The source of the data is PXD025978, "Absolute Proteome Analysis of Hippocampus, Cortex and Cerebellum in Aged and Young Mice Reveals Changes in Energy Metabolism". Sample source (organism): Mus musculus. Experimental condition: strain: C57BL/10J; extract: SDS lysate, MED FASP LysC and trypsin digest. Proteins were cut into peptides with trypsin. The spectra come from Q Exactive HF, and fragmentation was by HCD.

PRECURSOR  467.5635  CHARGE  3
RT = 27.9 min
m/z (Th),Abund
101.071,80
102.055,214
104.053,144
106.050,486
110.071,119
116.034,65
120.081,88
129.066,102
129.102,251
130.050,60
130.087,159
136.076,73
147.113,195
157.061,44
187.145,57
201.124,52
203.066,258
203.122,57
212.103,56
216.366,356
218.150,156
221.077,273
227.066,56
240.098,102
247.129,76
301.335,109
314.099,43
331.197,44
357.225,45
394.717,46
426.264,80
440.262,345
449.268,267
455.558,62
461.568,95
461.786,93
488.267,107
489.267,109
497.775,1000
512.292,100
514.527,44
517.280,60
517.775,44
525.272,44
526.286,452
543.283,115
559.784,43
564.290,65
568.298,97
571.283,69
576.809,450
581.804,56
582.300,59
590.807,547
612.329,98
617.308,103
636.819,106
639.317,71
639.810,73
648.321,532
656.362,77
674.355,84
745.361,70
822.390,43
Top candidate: RLIRGPGEN(deam)GEDS (85%)
Modifications: deamidation on N9; Chemical formula: C56H93N19O23; Theoretical neutral mass: 1399.6692 Da; Mass error: -0.4 ppm; Observed mass: 1399.669 Da; Order not fixed by the main ion series: R1-E8
Identified fragments:
102.06 → immonium E
106.05 → y1
203.07 → y2-H2O
212.10 → internal GPG
221.08 → y2
440.26 → b8^2
489.27 → b9-NH3^2
497.78 → b9^2
517.28 → b10-H2O^2
517.78 → b10-NH3^2
526.29 → b10^2
581.80 → b11-H2O^2
582.30 → b11-NH3^2
590.81 → b11^2
639.32 → b12-H2O^2
639.81 → b12-NH3^2
648.32 → b12^2